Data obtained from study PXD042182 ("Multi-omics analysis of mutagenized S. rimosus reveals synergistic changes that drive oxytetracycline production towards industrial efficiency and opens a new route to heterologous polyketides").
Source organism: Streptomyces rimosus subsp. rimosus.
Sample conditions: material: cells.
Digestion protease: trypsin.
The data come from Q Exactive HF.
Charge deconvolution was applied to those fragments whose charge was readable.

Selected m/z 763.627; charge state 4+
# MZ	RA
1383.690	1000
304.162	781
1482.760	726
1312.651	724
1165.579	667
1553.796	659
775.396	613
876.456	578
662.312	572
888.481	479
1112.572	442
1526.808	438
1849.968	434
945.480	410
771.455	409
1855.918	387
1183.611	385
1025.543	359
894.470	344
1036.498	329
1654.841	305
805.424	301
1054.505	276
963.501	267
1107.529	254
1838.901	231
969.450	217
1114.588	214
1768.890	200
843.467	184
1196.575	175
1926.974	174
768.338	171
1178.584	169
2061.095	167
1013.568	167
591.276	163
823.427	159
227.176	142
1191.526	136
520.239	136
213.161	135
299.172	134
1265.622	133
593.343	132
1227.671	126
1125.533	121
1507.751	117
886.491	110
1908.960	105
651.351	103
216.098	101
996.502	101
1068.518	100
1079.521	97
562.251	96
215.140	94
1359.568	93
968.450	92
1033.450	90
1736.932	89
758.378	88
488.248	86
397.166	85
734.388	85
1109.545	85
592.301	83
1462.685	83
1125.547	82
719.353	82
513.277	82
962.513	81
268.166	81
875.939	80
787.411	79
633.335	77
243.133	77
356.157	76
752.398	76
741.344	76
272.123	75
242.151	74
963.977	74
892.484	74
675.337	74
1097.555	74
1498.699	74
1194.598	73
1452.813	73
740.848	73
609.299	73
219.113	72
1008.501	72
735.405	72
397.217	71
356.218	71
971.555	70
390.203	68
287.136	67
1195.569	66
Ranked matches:
1. EALTVHTAAC(cam)AASNTAVAEASHLIAATDER - very high, 99%
Modifications: carbamidomethylation on C10
Chemical formula: C126H207N39O47S
Monoisotopic mass: 3050.4727 Da
Matched intensity: 62%
Bond coverage: 22 of 29
Protein match: 3-oxoacyl-[acyl-carrier-protein] synthase 2 (fabF2, A0ABY3YVU6)
Species: Streptomyces rimosus
Neutral mass: 3050.479 Da
Order taken from the database: E1-H6, T27-D28, E29-R30
Ions assigned: 304.162 y2 +ER, 520.239 y4 +TD, 591.276 y5 +A, 662.312 y6 +A, 775.396 y7 +I, 888.481 y8 +L, 1025.543 y9 +H, 513.277 y9++, 1112.572 y10 +S, 1183.611 y11 +A, 1312.651 y12 +E, 1383.690 y13 +A, 1482.760 y14 +V, 1553.796 y15 +A, 1654.841 y16 +T, 1768.890 y17 +N, 1855.918 y18 +S, 1926.974 y19 +A, 963.977 y19++, 1079.521 y21++ +C(cam)A, 651.351 b6, 752.398 b7 +T, 823.427 b8 +A, 894.470 b9 +A, 1054.505 b10 +C(cam), 1125.533 b11 +A, 1196.575 b12 +A, 1498.699 b15 +SNT, 287.136 y2-NH3, 875.939 y17-H2O++, 1838.901 y18-NH3, 1908.960 y19-H2O, 633.335 b6-H2O, 734.388 b7-H2O, 805.424 b8-H2O, 876.456 b9-H2O, 1036.498 b10-H2O, 1107.529 b11-H2O, 740.848 b15-H2O++, 741.344 b15-NH3++, 215.140 LT internal, 216.098 NT internal, 227.176 LI internal, 242.151 AVA internal, 272.123 AEA internal